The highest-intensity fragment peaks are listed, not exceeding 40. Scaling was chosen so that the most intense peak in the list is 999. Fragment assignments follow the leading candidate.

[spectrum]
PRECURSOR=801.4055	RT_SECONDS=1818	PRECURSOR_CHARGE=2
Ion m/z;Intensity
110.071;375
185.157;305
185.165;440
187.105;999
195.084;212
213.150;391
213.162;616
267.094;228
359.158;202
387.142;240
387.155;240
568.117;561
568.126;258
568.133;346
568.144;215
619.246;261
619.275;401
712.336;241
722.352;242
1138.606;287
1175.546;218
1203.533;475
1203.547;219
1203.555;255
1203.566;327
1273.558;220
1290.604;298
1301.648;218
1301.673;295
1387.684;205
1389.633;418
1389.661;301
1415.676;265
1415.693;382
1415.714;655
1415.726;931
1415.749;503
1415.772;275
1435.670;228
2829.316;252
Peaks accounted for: 187.105 y(2) +PA; 1175.546 y(11); 1290.604 y(12) +D; 1389.633 y(13) +V; 213.162 b(2) +VI; 1138.606 b(11); 1301.648 b(12) +Y; 1415.693 b(13) +N; 1273.558 y(12)-17; 185.165 a(2); 1387.684 a(13); 387.155 int VDGD; 110.071 imm H
Interpretation: VIVDGDVVHGFYNPA
Estimated probability: 90%
Formula: C74H108N18O22
Precursor error: +4.9 ppm
Bond coverage: 6 of 14
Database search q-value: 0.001
Species: Homo sapiens
Order not shown by the fragments: V1-I2, G5-F11, P14-A15

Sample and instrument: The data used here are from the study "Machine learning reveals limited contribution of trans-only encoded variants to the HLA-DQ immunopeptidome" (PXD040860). The sample derives from Homo sapiens. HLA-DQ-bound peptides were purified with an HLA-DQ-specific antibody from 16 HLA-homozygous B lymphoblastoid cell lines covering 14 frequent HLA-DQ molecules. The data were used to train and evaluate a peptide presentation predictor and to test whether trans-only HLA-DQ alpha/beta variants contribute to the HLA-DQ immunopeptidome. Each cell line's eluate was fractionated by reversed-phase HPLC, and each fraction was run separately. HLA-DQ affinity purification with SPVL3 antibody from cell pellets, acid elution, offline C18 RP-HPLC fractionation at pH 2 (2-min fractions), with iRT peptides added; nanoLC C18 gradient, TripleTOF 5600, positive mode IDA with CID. Recorded for this sample: run type: fraction series; strain: IHW09100; material: HLA-homozygous B lymphoblastoid cells; medium: RPMI with 15% fetal bovine serum and sodium pyruvate; extract: HLA-DQ-bound peptides (SPVL3 antibody affinity eluate); fraction: RP-HPLC fraction 22. Sample preparation did not include digestion with a protease. Instrument | TripleTOF 5600.